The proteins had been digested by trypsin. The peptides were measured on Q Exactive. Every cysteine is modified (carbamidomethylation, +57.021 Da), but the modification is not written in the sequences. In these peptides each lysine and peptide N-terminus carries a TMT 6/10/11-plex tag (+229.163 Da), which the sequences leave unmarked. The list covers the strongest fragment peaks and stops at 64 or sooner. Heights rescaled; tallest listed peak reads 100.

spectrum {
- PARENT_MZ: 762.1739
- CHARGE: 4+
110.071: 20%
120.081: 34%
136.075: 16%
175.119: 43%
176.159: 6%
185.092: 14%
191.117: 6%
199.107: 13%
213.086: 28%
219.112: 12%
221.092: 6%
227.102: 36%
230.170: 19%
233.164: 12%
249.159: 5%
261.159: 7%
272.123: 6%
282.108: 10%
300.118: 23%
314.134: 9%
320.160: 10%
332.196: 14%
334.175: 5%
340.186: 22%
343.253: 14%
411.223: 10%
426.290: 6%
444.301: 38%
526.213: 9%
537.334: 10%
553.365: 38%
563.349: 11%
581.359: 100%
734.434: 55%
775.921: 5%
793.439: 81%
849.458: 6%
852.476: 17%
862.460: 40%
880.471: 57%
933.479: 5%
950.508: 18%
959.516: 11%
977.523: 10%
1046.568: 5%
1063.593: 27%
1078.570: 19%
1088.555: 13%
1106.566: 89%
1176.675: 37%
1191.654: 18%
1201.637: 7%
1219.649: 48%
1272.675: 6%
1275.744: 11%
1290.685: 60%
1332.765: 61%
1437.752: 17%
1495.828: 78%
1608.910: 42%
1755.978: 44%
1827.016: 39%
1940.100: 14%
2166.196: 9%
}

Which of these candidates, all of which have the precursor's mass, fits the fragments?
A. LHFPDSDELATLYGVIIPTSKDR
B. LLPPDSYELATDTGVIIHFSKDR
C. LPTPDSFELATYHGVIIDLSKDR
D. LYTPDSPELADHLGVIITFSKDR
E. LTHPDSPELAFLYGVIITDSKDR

E (LTHPDSPELAFLYGVIITDSKDR). Matching the b and y ions to the spectrum gives 3 for A, 4 for B, 3 for C, 3 for D and 25 for E.

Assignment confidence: high
Labelled peaks:
| m/z | ion |
|---|---|
| 175.119 | y1 |
| 734.434 | y4 |
| 849.458 | y5 |
| 950.508 | y6 |
| 1063.593 | y7 |
| 1176.675 | y8 |
| 1275.744 | y9 |
| 1332.765 | y10 |
| 1495.828 | y11 |
| 1608.910 | y12 |
| 1755.978 | y13 |
| 1827.016 | y14 |
| 1940.100 | y15 |
| 2166.196 | y17 |
| 343.253 | b1 |
| 444.301 | b2 |
| 581.359 | b3 |
| 793.439 | b5 |
| 880.471 | b6 |
| 977.523 | b7 |
| 1106.566 | b8 |
| 1219.649 | b9 |
| 1290.685 | b10 |
| 1437.752 | b11 |
| 775.921 | b12++ |
| 933.479 | y6-NH3 |
| 1046.568 | y7-NH3 |
| 426.290 | b2-H2O |
| 563.349 | b3-H2O |
| 862.460 | b6-H2O |
| 959.516 | b7-H2O |
| 1088.555 | b8-H2O |
| 1201.637 | b9-H2O |
| 1272.675 | b10-H2O |
| 553.365 | a3 |
| 852.476 | a6 |
| 1078.570 | a8 |
| 1191.654 | a9 |
| 185.092 | internal SP |
| 191.117 | internal AF-CO |
| 199.107 | internal PE-CO |
| 213.086 | internal PD |
| 219.112 | internal AF |
| 221.092 | internal YG |
| 227.102 | internal PE |
| 233.164 | internal FL-CO |
| 261.159 | internal FL |
| 282.108 | internal PDS-H2O |
| 300.118 | internal PDS |
| 314.134 | internal SPE |
| 320.160 | internal YGV |
| 332.196 | internal LAF |
| 334.175 | internal LYG |
| 340.186 | internal PEL |
| 411.223 | internal PELA |
| 526.213 | internal PDSPE |
| 110.071 | H immonium |
| 120.081 | F immonium |
| 136.075 | Y immonium |
| 230.170 | cleaved tag |